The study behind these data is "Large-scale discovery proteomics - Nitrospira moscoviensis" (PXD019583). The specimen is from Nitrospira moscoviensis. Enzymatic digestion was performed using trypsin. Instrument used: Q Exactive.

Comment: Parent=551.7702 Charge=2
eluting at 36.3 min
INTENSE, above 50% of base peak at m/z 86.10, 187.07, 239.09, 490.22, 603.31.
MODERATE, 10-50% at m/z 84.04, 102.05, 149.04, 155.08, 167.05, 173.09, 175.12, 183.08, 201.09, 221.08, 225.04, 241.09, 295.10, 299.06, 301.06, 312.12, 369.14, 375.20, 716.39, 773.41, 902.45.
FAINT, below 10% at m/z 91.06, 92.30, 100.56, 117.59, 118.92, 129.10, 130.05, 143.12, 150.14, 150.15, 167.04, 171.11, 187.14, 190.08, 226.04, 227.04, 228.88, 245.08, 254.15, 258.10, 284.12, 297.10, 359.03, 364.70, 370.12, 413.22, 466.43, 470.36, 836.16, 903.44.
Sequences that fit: {"EAEGLLDAER": "99%"}
Modifications: none; Theoretical neutral mass: 1101.5302 Da; Precursor mass error: -4.0 ppm; Share of listed intensity explained: 57%; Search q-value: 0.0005; Protein: Putative Response regulator (NITMOv2_1850, A0A0K2GBE2); Taxon: Nitrospira moscoviensis; Precursor neutral mass: 1101.526 Da; Order not fixed by the main ion series: E1-A2, A8-E9
Explained peaks: 175.12 = y1 +R, 375.20 = y3 +AE, 490.22 = y4 +D, 603.31 = y5 +L, 716.39 = y6 +L, 773.41 = y7 +G, 902.45 = y8 +E, 201.09 = b2 +EA, 183.08 = b2-H2O, 312.12 = b3-H2O, 369.14 = b4-H2O, 102.05 = a1, 173.09 = a2, 143.12 = int GL-CO, 171.11 = int GL, 187.07 = int EG, 258.10 = int AEG, 84.04 = imm E-H2O, 86.10 = imm L/I